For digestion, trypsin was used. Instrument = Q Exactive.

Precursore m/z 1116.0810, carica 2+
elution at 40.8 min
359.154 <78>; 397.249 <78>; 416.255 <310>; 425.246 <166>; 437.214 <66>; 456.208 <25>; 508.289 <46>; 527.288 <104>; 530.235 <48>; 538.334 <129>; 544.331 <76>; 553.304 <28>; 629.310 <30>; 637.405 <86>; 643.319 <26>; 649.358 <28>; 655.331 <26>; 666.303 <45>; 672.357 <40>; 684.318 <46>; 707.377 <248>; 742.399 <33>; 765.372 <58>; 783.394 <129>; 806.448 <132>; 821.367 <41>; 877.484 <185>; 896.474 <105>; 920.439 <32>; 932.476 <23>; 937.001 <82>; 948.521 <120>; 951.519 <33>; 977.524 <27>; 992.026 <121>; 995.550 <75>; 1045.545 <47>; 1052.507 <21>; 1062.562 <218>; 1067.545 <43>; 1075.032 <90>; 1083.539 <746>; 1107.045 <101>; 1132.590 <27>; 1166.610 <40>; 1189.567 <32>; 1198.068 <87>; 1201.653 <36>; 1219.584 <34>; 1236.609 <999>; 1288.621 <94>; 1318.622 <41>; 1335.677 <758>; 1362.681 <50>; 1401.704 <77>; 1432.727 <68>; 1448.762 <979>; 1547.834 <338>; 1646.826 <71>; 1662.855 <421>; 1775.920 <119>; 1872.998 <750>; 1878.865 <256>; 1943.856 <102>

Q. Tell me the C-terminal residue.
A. Lysine [K].

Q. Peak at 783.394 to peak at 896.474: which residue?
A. Gap: 113.080 | Match: leucine or isoleucine (L/I) | Residue mass: 113.084

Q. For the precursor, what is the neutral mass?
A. The neutral mass is 2230.147 Da, from (m/z − 1.00728) × 2.

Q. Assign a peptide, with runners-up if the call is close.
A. TEQPLDVLVC(+71.04)NAAVYQPTAK (confidence 90%)

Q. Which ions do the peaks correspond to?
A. 359.154 [b3], 416.255 [y4], 456.208 [b4], 527.288 [y5-NH3], 666.303 [b6-H2O], 684.318 [b6], 707.377 [y6], 765.372 [b7-H2O], 783.394 [b7], 806.448 [y7], 877.484 [y8], 896.474 [b8], 937.001 [y17^2], 948.521 [y9], 977.524 [b9-H2O], 992.026 [y18-H2O^2], 995.550 [b9], 1045.545 [y10-NH3], 1062.562 [y10], 1219.584 [y11-NH3], 1236.609 [y11], 1335.677 [y12], 1448.762 [y13], 1547.834 [y14], 1662.855 [y15], 1775.920 [y16], 1872.998 [y17]

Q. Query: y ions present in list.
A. y4, y6, y7, y8, y9, y10, y11, y12, y13, y14, y15, y16 and y17.

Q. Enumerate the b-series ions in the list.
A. b3, b4, b6, b7, b8 and b9.

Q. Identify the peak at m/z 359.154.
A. Ion: b3. m/z: 359.154. Corresponds to the first 3 residues (TEQ), charge 1+.